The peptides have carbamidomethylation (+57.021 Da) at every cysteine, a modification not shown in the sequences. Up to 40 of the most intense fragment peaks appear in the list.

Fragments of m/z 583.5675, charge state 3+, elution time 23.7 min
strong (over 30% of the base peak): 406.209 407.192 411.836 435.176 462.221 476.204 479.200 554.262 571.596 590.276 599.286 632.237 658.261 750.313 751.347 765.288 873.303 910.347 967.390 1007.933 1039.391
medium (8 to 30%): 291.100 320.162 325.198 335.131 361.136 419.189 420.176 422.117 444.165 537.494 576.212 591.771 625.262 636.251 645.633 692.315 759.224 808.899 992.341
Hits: {"YN(deam)GVFQECCQAEDK": "65%", "YNGVFQ(deam)ECCQAEDK": "25%"}
Observed mass: 1747.681 Da
Assignments (first sequence): y4 462.22; y5 590.28; b6-18 692.32; y6 750.31; y7 910.35; y8 1039.39

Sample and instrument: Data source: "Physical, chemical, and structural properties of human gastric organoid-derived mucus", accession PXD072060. Species listed for the study: Homo sapiens and Sus scrofa domesticus. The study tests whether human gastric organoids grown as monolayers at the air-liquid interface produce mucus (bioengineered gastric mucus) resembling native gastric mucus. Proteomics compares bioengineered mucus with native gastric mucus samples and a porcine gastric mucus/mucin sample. The sample: material: bioengineered gastric mucus (organoid air-liquid interface monolayer); strain: gastric organoid. Digestion protease: trypsin. Measurements were performed with Bruker Daltonics timsTOF series as the instrument.